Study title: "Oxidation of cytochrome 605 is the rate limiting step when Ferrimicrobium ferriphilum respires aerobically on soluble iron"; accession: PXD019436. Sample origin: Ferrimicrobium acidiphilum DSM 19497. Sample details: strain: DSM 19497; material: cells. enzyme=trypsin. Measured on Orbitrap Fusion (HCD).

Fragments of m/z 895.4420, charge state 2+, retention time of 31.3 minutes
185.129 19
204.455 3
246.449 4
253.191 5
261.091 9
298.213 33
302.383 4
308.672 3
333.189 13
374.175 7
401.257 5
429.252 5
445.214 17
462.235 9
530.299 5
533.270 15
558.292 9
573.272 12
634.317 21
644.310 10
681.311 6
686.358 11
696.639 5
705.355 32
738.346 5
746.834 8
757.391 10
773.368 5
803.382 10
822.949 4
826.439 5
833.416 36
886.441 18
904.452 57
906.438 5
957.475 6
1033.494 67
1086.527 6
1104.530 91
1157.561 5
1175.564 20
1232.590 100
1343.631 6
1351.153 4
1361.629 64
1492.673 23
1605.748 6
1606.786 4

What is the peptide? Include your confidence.
IALMEGAAEAQATAEGTR
Reliability: 99%

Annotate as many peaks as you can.
- 333.189: y3
- 462.235: y4
- 533.270: y5
- 634.317: y6
- 705.355: y7
- 833.416: y8
- 904.452: y9
- 1033.494: y10
- 1104.530: y11
- 1175.564: y12
- 1232.590: y13
- 1361.629: y14
- 1492.673: y15
- 746.834: y15^2
- 1605.748: y16
- 803.382: y16^2
- 185.129: b2
- 298.213: b3
- 429.252: b4
- 558.292: b5
- 686.358: b7
- 757.391: b8
- 886.441: b9
- 957.475: b10
- 1086.527: y11-H2O
- 1157.561: y12-H2O
- 1343.631: y14-H2O
- 401.257: a4
- 530.299: a5
- 261.091: internal ME
- 374.175: internal LME
- 445.214: internal ALME

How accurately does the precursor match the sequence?
Compared with the calculated m/z (895.4411), the error amounts to +1.0 ppm.